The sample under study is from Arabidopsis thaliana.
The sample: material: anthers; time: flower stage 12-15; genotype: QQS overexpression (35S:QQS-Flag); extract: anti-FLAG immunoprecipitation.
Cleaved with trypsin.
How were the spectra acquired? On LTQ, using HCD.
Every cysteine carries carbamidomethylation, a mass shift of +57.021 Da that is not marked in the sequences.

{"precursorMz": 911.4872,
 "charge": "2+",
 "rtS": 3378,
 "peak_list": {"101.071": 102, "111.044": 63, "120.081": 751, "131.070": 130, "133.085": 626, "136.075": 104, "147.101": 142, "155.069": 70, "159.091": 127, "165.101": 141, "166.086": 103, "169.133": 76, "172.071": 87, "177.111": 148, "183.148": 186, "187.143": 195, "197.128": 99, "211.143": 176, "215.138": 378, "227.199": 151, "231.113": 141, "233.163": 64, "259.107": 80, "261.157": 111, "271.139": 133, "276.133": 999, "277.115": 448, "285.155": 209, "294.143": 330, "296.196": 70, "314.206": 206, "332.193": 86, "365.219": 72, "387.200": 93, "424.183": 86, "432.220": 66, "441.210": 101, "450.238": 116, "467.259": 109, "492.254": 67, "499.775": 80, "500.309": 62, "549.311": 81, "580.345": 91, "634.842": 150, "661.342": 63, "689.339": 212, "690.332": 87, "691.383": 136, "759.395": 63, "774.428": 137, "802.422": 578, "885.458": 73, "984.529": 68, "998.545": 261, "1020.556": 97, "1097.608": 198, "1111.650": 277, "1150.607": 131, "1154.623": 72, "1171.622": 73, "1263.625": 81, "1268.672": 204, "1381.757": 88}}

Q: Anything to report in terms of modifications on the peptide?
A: Negative.

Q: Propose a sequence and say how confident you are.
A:
#1 LPPGPPGWPVVGNLFQF | 98%

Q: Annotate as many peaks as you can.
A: 101.071 imm Q, 120.081 imm F, 159.091 imm W, 166.086 y1, 183.148 a2, 211.143 b2, 271.139 int VGN, 276.133 y2-H2O, 277.115 y2-NH3, 285.155 int GNL, 294.143 y2, 296.196 int PVV, 365.219 b4, 424.183 y3-NH3, 432.220 int GNLF, 441.210 y3, 467.259 int PVVGN, 580.345 int PVVGNL, 774.428 a8, 802.422 b8, 998.545 b10, 1020.556 y9, 1097.608 b11, 1154.623 b12, 1268.672 b13, 1381.757 b14

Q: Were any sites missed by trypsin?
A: No.

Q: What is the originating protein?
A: Cytochrome P450 77A4 (CYP77A4, Q9LZ31), residues 41 to 57 (other genes whose proteins hold it: 6).

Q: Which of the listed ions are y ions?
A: y1, y2, y3 and y9.